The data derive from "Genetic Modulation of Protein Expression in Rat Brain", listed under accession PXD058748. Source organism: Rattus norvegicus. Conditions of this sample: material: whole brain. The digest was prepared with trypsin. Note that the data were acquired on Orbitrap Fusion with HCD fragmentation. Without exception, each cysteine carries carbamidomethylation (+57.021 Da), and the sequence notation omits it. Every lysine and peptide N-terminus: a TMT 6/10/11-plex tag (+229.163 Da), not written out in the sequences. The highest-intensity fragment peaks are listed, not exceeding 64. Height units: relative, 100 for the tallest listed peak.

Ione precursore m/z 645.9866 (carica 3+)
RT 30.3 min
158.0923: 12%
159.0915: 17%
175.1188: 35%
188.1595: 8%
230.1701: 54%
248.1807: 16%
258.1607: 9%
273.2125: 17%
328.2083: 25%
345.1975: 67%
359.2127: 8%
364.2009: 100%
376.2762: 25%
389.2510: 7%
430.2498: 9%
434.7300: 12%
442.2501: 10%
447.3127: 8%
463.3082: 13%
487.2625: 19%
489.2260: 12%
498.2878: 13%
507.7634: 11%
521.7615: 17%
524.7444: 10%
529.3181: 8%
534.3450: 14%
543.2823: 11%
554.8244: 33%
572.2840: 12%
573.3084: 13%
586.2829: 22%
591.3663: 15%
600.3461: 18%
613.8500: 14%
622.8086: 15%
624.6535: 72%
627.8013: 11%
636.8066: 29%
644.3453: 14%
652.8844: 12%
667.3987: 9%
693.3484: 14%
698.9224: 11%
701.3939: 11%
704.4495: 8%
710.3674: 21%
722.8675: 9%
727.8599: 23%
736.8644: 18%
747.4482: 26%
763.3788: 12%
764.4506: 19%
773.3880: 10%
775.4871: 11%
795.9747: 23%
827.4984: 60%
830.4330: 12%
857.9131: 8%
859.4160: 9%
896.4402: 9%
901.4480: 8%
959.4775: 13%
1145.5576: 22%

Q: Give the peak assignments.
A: 158.0923 = y1-NH3; 159.0915 = immonium W; 175.1188 = y1; 230.1701 = intact tag; 258.1607 = b2(2+); 359.2127 = b1; 364.2009 = b4(2+); 487.2625 = y5-CH4SO; 498.2878 = b2-NH3; 521.7615 = b6(2+); 586.2829 = b7(2+); 600.3461 = y6-CH4SO; 624.6535 = precursor-CH4SO(3+); 627.8013 = b8-H2O(2+); 636.8066 = b8(2+); 693.3484 = b9(2+); 701.3939 = y7-CH4SO; 710.3674 = b4-NH3; 727.8599 = b10-H2O(2+); 736.8644 = b10(2+); 763.3788 = b11-H2O(2+); 830.4330 = y8-CH4SO; 896.4402 = b5-NH3; 959.4775 = y9-CH4SO; 1145.5576 = y10-CH4SO

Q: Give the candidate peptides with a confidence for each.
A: ERPDWEETLSAM[+15.9949]AR
Estimated confidence: 99%

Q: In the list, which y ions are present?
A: y1.

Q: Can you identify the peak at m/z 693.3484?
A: mz=693.3484; ion=b9(2+); description=the first 9 residues (ERPDWEETL), charge 2+